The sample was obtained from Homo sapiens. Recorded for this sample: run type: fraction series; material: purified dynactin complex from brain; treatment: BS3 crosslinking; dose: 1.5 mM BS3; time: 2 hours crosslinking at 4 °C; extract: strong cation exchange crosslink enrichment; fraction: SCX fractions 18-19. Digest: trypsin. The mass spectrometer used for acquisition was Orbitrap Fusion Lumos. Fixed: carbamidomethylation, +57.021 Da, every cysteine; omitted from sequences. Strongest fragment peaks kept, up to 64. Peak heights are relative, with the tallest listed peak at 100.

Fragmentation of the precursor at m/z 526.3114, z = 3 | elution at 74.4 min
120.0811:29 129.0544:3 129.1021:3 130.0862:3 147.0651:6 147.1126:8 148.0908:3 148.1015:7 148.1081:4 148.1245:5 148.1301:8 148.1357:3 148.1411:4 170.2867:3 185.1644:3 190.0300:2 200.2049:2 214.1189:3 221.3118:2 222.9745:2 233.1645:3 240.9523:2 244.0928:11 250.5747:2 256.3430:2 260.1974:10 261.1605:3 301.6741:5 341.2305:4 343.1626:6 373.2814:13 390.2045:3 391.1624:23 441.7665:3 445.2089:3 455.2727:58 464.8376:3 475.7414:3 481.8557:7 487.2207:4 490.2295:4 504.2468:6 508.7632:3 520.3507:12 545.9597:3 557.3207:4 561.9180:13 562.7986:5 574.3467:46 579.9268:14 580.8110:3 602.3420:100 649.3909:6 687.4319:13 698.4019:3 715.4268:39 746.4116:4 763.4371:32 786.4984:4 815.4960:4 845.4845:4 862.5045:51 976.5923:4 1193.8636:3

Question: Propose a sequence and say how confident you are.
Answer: RALNFLVNEFLLK
Match confidence: confident
Other candidates: -

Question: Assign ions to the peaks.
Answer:
ion	m/z
y1	147.1126
y2	260.1974
y3	373.2814
y4	520.3507
y5	649.3909
y6	763.4371
y7	862.5045
b3	341.2305
b4	455.2727
b5	602.3420
b5++	301.6741
b6	715.4268
y1-H2O	129.1021
y1-NH3	130.0862
y6-NH3	746.4116
y7-NH3	845.4845
b6-NH3	698.4019
a5	574.3467
a6	687.4319
int VN	214.1189
int FL-CO	233.1645
int NE	244.0928
int FL	261.1605
int VNE	343.1626
int EFL	390.2045
int NEF	391.1624
int VNEF	490.2295
int NEFL	504.2468
immonium F	120.0811

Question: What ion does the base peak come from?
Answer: m/z 602.3420 is labelled b5, which refers to the first 5 residues (RALNF), charge 1+.

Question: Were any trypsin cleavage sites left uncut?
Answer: Missed cleavages: 1; C-terminal to R1.

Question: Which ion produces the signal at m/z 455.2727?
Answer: The m/z 455.2727 peak is b4, meaning the first 4 residues (RALN), charge 1+.

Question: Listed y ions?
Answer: y1, y2, y3, y4, y5, y6 and y7.